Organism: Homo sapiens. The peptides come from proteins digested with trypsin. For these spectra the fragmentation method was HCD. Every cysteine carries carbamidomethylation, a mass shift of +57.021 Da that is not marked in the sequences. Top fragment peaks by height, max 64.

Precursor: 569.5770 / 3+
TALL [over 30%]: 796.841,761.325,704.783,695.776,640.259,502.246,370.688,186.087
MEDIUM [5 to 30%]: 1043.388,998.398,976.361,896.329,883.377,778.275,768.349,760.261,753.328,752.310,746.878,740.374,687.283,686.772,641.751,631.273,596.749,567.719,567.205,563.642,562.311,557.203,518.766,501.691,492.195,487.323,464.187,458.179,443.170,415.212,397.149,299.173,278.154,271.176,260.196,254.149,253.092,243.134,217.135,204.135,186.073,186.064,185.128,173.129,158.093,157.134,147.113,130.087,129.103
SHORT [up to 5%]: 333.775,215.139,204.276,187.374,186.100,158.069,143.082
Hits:
* (+43.01)-AAIESGHDDHESHMK	0.99
Molecular formula: C68H103N23O27S
Precursor mass error: -1.3 ppm
Source protein: Zinc finger protein 532 (ZNF532, Q9HCE3)
Location: 28-42
Species: Homo sapiens
Stretches of unproven order: G6-H7, H10-E11
Peak annotations:
- y(1), 147.113
- y(2), 278.154
- y(3), 415.212
- y(4), 502.246
- y(6), 768.349
- y(7), 883.377
- y(8), 998.398
- y(10)^2, 596.749
- y(11)^2, 640.259
- y(12)^2, 704.783
- y(13)^2, 761.325
- y(14)^2, 796.841
- b(2), 186.087
- b(3), 299.173
- y(1)-H2O, 129.103
- y(1)-NH3, 130.087
- y(12)-H2O^2, 695.776
- a(2), 158.093
- a(3), 271.176
- AI-CO internal, 157.134
- AI internal, 185.128
- IE-CO internal, 215.139
- IE internal, 243.134
- HD internal, 253.092
- SGHD internal, 397.149